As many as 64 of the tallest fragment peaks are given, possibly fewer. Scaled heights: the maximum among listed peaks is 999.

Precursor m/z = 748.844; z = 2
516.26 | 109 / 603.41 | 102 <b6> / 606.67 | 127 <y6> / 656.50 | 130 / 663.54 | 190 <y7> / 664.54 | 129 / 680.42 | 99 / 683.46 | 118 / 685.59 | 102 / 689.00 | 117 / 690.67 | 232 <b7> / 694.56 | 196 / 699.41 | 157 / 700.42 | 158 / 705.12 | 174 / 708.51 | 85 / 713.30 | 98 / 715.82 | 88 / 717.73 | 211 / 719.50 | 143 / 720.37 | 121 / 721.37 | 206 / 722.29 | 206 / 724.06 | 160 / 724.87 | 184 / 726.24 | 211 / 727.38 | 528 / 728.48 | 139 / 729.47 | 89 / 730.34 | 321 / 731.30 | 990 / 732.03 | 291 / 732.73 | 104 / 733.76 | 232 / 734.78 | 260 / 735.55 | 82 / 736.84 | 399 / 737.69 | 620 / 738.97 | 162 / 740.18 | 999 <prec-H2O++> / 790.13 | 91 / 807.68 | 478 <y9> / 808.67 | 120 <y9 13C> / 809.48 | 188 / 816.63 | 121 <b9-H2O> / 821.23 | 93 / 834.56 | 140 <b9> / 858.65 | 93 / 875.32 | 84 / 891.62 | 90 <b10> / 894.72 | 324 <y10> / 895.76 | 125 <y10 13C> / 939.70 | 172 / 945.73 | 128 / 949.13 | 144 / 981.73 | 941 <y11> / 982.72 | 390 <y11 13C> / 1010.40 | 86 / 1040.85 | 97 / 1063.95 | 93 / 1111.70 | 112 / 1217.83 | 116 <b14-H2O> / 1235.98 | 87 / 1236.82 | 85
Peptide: GEESISSGSGGSTVSR
ID confidence: 90%
PTMs: none
Chemical formula: C57H97N19O28
Explained intensity: 33%
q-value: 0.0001
Observed mass: 1495.673 Da
Stretches of unproven order: G1-I5, G8-S9, G11-R16

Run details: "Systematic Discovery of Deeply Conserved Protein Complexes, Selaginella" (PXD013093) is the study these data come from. Sample source (organism): Selaginella moellendorffii. The sample: run type: fraction series; material: green tissue; extract: native protein extract, size exclusion chromatography; fraction: SEC fraction 20. The proteins underwent trypsin digestion. Analysis was carried out on Orbitrap Fusion Lumos. Fragment m/z values are accurate only to about 0.5.